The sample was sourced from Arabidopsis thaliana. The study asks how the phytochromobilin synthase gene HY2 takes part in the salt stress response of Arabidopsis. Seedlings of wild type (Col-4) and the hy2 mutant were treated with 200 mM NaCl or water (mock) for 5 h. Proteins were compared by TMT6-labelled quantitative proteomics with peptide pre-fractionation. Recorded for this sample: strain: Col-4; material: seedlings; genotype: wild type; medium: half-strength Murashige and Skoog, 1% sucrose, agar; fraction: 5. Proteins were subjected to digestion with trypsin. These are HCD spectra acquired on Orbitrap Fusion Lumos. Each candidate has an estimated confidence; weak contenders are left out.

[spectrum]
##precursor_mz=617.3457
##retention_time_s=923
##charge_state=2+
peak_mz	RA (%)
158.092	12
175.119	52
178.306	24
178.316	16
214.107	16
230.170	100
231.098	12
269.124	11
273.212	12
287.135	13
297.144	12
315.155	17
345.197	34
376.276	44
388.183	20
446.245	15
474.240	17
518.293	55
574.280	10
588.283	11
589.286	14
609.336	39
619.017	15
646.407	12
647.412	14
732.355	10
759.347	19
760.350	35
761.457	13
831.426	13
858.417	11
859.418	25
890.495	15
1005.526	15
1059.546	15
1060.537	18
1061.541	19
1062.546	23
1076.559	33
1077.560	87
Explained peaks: {"376.276": "y1 +K(+229.16)", "646.407": "y4 +GNV", "345.197": "b1 +(+229.16)-D", "474.240": "b2 +E", "588.283": "b3 +N", "759.347": "b5 +GN", "858.417": "b6 +V", "446.245": "a2", "230.170": "cleaved tag"}
Sequences that fit:
- (+229.16)-DENGNVK(+229.16) (prob. 99%)
Formula: C46[13C]8H90N12[15N]2O18; Mass error: +0.2 ppm; Explained intensity: 28%; Bond coverage: 5 of 6; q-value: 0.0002; Residues whose order the peaks leave open: G4-N5